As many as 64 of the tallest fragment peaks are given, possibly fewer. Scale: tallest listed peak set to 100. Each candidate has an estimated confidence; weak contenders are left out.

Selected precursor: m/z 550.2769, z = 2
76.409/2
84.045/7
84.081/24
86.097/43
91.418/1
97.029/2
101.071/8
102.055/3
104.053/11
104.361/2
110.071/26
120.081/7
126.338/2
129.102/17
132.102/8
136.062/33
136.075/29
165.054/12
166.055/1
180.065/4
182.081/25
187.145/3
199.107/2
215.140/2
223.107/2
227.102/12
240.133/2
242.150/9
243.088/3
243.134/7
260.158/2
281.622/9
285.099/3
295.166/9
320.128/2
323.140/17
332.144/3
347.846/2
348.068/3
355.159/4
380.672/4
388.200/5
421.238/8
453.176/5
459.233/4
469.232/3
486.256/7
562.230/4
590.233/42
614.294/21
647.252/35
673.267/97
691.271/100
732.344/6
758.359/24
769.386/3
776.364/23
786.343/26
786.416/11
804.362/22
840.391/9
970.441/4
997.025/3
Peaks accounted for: y(1)+ +L 132.102; y(2)+ +Q 260.158; y(4)+ +PE 486.256; b(3)+ +KQM 388.200; b(4)++ +P 243.134; b(5)+ +E 614.294; b(7)+ +PE 840.391; y(2)-H2O+ 242.150; y(4)-NH3+ 469.232; b(2)-NH3+ 240.133; imm(E-H2O) 84.045; imm(K-NH3) 84.081; imm(L/I) 86.097; imm(Q) 101.071; imm(E) 102.055; imm(M) 104.053
Suggested sequence: KQMPEPEQL 90%
PTMs: none; Monoisotopic mass: 1098.5379 Da; Mass error: +1.2 ppm; Share of listed intensity explained: 20%; Observed mass: 1098.539 Da; Order not shown by the fragments: K1-M3, P6-E7

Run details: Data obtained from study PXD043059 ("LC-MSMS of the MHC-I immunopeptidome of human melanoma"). Sample source (organism): Homo sapiens. Conditions of this sample: extract: MHC class I immunoprecipitated peptides. Digestion enzyme: none used. The measurements were made on orbitrap.